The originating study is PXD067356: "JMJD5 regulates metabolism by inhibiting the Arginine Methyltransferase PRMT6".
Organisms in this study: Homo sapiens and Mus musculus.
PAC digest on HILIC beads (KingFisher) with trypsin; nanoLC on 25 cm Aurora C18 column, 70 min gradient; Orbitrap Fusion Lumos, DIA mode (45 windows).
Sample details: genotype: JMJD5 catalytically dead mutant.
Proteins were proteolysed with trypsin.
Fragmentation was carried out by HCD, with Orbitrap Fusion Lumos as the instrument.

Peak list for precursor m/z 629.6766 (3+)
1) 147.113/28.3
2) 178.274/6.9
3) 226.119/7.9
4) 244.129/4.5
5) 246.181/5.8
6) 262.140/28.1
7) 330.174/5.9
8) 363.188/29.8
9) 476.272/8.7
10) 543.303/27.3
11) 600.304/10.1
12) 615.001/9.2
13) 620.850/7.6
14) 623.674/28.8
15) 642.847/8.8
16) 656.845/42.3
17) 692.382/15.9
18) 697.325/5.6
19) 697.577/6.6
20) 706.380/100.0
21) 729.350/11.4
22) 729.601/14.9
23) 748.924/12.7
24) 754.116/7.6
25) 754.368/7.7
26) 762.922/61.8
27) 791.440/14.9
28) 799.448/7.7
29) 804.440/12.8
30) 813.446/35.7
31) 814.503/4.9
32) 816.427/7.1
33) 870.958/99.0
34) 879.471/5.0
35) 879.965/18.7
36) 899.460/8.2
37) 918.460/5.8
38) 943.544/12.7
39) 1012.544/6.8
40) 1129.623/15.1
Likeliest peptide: VRC[+57.0215]SRYLYTLVITDK
ID confidence: near certain, 99%
Modifications: carbamidomethylation on C3
Theoretical neutral mass: 1886.0084 Da
Stretches of unproven order: V1-R2, C3-R5, Y6-T9
Marked peaks:
| m/z | ion |
|---|---|
| 147.113 | y1 |
| 244.129 | y2-H2O |
| 262.140 | y2 |
| 330.174 | b5²⁺ |
| 363.188 | y3 |
| 476.272 | y4 |
| 600.304 | b9²⁺ |
| 623.674 | parent-H2O³⁺ |
| 656.845 | b10²⁺ |
| 706.380 | b11²⁺ |
| 762.922 | b12²⁺ |
| 804.440 | b13-H2O²⁺ |
| 813.446 | b13²⁺ |
| 816.427 | y13²⁺ |
| 870.958 | b14²⁺ |
| 918.460 | b7-NH3 |